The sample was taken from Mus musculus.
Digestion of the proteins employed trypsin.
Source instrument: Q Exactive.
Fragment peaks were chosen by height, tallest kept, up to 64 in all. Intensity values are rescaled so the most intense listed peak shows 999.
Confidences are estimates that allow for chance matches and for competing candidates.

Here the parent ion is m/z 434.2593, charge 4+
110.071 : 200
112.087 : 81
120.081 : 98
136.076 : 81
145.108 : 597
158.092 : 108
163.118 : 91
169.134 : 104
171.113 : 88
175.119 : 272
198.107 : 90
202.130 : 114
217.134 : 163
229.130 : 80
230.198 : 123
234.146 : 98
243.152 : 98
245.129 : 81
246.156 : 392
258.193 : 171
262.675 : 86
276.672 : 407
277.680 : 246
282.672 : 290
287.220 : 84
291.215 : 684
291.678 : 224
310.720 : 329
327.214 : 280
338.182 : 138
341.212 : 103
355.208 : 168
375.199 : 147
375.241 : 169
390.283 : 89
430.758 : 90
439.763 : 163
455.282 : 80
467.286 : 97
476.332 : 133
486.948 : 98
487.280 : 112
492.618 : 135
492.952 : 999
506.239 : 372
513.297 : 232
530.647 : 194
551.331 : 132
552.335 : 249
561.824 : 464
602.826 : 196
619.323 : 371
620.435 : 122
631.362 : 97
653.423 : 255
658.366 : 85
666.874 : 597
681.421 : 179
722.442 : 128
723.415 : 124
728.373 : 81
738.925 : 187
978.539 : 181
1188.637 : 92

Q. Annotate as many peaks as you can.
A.
y1 +K[iTRAQ4plex]	291.215
y3 +GK[iTRAQ4plex]	620.435
y3^2+	310.720
y4^2+ +E	375.241
y5^2+ +E	439.763
y6^2+ +F	513.297
y7^2+ +P	561.824
y10^2+ +PTR	738.925
y10^3+	492.952
b1 +[iTRAQ4plex]-I	258.193
y5-H2O^2+	430.758
y8-NH3^2+	631.362
a1	230.198
int(PTR)	355.208
int(PTRPFE)	728.373
imm(R-NH3)	112.087
imm(F)	120.081
tag ion	145.108

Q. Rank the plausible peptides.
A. [iTRAQ4plex]-IPTRPFEEGK[iTRAQ4plex]K[iTRAQ4plex] (prob. 90%)